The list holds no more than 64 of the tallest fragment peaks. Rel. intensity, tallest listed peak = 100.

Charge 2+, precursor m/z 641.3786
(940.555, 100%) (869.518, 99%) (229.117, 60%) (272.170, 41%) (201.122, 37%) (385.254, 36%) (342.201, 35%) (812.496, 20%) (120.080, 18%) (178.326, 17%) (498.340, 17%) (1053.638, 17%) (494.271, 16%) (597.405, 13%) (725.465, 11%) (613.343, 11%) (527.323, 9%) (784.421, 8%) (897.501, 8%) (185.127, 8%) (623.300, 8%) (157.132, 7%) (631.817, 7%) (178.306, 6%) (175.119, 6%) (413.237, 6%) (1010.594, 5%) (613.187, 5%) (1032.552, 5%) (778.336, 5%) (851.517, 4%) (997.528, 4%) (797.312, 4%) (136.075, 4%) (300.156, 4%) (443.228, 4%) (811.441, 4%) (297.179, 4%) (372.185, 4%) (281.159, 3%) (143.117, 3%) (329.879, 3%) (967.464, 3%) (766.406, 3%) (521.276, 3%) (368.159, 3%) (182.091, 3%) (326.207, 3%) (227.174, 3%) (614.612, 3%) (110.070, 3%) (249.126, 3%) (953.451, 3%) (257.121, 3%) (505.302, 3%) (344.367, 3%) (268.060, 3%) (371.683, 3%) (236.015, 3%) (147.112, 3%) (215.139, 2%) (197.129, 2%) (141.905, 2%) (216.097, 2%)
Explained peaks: 175.119 y1, 272.170 y2, 385.254 y3, 498.340 y4, 597.405 y5, 725.465 y6, 812.496 y7, 869.518 y8, 940.555 y9, 1053.638 y10, 527.323 y10++, 229.117 b2, 342.201 b3, 413.237 b4, 784.421 b8, 897.501 b9, 1010.594 b10, 766.406 b8-H2O, 201.122 a2, 157.132 int(LA-CO), 185.127 int(LA), 216.097 int(SQ), 227.174 int(LL), 372.185 int(GSQV)
First choice: DLLAGSQVLLPR
Match probability: 99%
PTMs: none
Chemical formula: C57H100N16O17
Mass error: -2.0 ppm
Matched intensity: 74%
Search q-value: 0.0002
Organism: Rhodotorula toruloides

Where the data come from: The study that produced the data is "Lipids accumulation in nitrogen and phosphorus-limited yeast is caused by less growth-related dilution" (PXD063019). Species listed for the study: Yarrowia lipolytica and Rhodotorula toruloides. Cleavage enzyme: trypsin. The technique used to fragment the peptides was HCD.